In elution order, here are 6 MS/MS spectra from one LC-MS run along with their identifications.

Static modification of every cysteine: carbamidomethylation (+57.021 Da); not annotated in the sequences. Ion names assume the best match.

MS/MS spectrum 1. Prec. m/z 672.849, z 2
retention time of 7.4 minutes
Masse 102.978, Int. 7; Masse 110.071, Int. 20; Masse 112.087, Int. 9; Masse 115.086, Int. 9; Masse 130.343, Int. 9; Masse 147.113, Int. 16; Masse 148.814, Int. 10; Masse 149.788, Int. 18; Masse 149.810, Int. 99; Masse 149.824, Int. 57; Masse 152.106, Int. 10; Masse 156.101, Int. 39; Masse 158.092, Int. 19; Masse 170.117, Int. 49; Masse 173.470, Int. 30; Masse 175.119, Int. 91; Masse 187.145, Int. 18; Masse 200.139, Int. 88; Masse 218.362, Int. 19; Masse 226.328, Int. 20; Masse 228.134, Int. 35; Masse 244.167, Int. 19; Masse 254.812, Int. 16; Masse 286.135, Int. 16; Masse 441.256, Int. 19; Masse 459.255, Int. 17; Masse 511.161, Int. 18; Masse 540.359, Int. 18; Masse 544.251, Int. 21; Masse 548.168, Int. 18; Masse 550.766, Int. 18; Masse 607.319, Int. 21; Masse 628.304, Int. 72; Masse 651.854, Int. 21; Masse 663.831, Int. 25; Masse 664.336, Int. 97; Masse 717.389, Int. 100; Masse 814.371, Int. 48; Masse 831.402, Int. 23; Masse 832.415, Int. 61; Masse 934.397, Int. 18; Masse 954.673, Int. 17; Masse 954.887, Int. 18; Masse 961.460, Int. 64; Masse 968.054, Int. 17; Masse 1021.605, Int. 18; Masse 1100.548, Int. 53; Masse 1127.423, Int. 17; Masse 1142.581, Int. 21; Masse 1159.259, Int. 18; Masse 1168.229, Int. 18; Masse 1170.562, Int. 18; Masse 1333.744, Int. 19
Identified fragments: 717.389 y6; 664.336 p-NH3++; 175.119 y1; 200.139 a2; 628.304 b5; 961.460 y8; 832.415 y7; 814.371 b7; 228.134 b2; 607.319 y10-NH3++; 158.092 y1-NH3; 550.766 y9-NH3++; 112.087 imm. R-NH3
Leading candidate: NLREDGEK(hib)AAR (prob. 0.90)

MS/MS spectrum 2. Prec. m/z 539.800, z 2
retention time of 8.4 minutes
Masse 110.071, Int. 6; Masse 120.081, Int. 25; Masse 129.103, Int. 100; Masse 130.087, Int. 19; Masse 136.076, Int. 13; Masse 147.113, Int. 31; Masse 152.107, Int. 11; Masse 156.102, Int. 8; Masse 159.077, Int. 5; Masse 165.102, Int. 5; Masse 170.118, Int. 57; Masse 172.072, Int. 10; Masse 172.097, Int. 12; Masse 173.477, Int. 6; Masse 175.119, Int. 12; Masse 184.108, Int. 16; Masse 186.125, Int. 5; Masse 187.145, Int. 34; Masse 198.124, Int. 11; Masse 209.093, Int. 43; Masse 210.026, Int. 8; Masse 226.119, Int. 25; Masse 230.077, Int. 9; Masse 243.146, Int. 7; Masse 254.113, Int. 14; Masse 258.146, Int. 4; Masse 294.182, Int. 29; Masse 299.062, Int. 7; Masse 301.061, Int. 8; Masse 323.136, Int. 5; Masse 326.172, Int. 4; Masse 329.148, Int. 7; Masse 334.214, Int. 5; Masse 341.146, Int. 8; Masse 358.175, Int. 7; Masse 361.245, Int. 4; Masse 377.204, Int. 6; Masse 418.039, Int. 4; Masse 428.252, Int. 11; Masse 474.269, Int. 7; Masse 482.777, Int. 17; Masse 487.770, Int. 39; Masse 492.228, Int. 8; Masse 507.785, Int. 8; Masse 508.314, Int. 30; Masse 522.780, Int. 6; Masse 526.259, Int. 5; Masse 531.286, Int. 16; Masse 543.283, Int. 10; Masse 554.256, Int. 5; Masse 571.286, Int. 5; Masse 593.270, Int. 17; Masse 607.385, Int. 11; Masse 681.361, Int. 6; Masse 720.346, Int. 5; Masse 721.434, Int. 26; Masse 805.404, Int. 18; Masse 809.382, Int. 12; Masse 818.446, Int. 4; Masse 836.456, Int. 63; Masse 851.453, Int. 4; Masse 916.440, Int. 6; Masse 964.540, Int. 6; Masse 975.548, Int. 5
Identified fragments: 129.103 y1-H2O; 836.456 y6; 147.113 y1; 508.314 y3; 294.182 y2; 721.434 y5; 120.081 imm. F; 226.119 b2-NH3; 130.087 y1-NH3; 482.777 y7++; 531.286 p-NH3++; 428.252 internal-NVK(hib); 607.385 y4; 543.283 internal-DNVK(hib); 341.146 b3-NH3; 329.148 internal-DNV; 474.269 y7-NH3++; 358.175 b3; 243.146 b2; 554.256 b5-NH3; 571.286 b5; 818.446 y6-H2O
Leading candidate: NKDNVK(hib)FK (prob. 0.90)

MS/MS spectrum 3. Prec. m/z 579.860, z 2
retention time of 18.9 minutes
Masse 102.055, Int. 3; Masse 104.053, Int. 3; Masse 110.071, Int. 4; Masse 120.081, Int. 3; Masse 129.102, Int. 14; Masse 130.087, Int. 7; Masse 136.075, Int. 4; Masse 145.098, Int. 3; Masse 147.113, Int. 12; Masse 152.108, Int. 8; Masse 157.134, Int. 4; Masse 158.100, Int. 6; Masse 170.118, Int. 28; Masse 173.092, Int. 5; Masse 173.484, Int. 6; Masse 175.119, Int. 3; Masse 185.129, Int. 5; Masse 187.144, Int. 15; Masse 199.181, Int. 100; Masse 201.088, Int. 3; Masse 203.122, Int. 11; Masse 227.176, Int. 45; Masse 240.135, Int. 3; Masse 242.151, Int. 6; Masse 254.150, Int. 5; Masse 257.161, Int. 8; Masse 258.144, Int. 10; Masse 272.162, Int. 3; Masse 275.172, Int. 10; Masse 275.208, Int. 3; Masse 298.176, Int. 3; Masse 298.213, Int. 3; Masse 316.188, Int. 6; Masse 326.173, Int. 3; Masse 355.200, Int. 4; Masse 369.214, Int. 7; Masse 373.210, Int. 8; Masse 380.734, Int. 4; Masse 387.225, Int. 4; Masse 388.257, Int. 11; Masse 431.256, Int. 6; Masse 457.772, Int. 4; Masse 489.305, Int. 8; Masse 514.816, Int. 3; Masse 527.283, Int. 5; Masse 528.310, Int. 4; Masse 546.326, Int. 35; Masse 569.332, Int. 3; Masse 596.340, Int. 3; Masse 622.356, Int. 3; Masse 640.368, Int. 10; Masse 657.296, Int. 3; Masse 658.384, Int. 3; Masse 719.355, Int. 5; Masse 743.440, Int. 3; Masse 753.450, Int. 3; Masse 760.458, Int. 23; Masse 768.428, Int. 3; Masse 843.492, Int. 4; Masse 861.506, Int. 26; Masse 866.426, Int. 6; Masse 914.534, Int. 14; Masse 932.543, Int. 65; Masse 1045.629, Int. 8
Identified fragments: 199.181 a2; 932.543 y8; 227.176 b2; 546.326 y5; 861.506 y7; 760.458 y6; 914.534 y8-H2O; 129.102 y1-H2O; 147.113 y1; 388.257 y3; 275.172 y2; 258.144 y2-NH3; 489.305 y4; 1045.629 y9; 257.161 y2-H2O; 373.210 internal-TK(hib)G; 130.087 y1-NH3; 369.214 internal-ATK(hib)-H2O; 242.151 internal-LQ; 316.188 internal-TK(hib); 431.256 y7++; 185.129 internal-LA; 173.092 internal-AT; 457.772 y8-H2O++; 528.310 y5-H2O; 157.134 internal-LA-CO; 380.734 y6++; 355.200 internal-TK(hib)G-H2O; 843.492 y7-H2O; 387.225 internal-ATK(hib); 272.162 internal-K(hib)G; 145.098 internal-AT-CO; 298.176 internal-TK(hib)-H2O; 298.213 b3; 753.450 b7-H2O
Leading candidate: LLATK(hib)GTLQK (prob. 0.90)

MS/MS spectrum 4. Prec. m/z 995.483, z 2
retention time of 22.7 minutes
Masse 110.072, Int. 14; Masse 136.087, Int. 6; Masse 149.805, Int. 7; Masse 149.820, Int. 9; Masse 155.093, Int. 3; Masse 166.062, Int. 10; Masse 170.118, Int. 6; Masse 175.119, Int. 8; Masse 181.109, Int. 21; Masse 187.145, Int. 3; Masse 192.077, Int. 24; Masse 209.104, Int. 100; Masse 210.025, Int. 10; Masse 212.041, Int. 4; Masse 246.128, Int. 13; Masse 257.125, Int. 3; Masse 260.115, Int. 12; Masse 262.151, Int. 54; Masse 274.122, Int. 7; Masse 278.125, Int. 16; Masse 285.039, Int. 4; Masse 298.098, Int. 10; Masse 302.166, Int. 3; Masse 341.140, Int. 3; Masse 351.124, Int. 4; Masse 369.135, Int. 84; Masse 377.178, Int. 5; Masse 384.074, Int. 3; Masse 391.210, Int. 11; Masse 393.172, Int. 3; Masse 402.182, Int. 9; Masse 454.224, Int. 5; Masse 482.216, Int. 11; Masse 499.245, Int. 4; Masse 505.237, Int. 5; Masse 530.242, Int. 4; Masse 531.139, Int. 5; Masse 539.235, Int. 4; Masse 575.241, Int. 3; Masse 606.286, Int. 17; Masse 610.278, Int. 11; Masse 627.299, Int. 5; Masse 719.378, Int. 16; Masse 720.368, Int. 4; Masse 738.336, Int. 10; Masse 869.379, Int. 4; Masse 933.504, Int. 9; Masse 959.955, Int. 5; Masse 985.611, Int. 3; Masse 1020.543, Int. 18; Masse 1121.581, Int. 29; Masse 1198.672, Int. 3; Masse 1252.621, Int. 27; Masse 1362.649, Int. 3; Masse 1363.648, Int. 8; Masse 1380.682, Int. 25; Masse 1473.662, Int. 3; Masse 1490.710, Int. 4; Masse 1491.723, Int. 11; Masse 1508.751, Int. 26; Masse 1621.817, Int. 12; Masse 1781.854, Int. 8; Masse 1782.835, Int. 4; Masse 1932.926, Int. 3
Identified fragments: 209.104 b2; 369.135 b3; 262.151 y2; 1121.581 y9; 1252.621 y10; 1508.751 y12; 1380.682 y11; 181.109 a2; 1020.543 y8; 606.286 y5; 110.072 imm. H; 246.128 internal-CI-CO; 1621.817 y13; 610.278 b5; 482.216 b4; 1491.723 y12-NH3; 298.098 internal-HC; 738.336 b6; 402.182 internal-CIQ; 933.504 y7; 175.119 y1; 1363.648 y11-NH3; 1781.854 y14; 274.122 internal-CI; 454.224 a4; 627.299 b10-H2O++; 505.237 y4; 377.178 y3; 959.955 y15++; 869.379 b7; 351.124 b3-H2O; 530.242 internal-CIQQ; 257.125 internal-QQ; 341.140 a3
Leading candidate: AHCIQQMTSK(hib)LTQDSR (prob. 0.90)

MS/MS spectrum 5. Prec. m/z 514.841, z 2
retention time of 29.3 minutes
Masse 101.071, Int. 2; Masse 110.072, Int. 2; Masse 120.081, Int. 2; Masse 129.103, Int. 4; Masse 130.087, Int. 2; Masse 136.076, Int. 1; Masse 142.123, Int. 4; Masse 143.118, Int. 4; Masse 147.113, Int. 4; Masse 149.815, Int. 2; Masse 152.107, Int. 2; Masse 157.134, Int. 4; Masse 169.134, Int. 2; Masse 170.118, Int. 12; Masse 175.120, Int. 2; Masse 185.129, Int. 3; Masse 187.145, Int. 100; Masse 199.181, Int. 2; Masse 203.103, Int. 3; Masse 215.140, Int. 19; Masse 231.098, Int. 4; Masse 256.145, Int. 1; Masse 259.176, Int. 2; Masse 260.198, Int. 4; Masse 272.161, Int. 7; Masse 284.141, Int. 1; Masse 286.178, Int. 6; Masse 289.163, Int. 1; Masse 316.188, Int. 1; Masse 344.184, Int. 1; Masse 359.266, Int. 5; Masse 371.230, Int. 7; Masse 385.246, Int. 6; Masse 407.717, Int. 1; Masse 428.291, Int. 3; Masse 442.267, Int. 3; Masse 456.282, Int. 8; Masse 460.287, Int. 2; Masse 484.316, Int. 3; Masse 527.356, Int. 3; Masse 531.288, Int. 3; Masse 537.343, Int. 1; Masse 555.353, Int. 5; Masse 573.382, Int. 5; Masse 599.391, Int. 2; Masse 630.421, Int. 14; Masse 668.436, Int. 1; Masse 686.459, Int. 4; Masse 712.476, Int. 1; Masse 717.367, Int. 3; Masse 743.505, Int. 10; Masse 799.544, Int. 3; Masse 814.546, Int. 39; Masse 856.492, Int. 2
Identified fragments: 187.145 a2; 814.546 y7; 215.140 b2; 630.421 y5; 743.505 y6; 456.282 b5; 371.230 internal-GK(hib)V; 272.161 internal-GK(hib); 286.178 b3; 385.246 b7++; 359.266 y3; 157.134 internal-IA-CO; 260.198 y2; 147.113 y1; 129.103 y1-H2O; 185.129 internal-IA; 428.291 a5; 484.316 internal-IGK(hib)V; 130.087 y1-NH3
Leading candidate: TIAIGK(hib)VLK (prob. 0.90)

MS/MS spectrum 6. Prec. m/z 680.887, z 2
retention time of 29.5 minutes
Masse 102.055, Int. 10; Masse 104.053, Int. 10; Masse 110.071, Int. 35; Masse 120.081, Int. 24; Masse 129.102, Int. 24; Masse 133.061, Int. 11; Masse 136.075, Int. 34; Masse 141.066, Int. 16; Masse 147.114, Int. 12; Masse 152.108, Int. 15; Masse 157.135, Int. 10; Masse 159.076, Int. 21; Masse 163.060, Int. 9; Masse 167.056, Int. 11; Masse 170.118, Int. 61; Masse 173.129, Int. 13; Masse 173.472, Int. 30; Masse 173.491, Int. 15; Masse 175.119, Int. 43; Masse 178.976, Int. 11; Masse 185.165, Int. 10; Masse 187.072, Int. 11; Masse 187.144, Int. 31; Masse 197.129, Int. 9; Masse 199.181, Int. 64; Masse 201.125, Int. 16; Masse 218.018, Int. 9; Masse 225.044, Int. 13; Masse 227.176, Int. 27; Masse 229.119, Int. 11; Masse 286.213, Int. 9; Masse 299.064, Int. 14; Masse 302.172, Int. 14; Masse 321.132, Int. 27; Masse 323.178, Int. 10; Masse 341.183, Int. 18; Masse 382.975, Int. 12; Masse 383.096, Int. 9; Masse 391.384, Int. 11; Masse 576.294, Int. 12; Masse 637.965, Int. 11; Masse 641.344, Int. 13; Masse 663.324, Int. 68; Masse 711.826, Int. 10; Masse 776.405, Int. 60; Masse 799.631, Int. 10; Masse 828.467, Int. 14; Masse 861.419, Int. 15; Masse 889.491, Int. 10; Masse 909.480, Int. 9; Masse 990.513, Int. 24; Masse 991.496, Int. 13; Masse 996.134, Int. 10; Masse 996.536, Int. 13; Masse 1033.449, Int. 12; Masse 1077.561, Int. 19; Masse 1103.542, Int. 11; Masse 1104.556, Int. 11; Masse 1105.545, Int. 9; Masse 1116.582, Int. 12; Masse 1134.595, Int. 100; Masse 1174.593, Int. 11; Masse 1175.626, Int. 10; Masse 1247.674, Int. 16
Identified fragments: 1134.595 y9; 663.324 y5; 199.181 a2; 776.405 y6; 175.119 y1; 227.176 b2; 1077.561 y8; 1247.674 y10; 1116.582 y9-H2O; 576.294 y4
Leading candidate: ILGSK(hib)LSSWQR (prob. 0.90)

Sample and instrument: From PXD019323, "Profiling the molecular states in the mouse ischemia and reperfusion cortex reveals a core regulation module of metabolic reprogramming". The sample analysed here came from Mus musculus. The peptides come from proteins digested with trypsin. Data were collected with HCD fragmentation on Q Exactive Plus.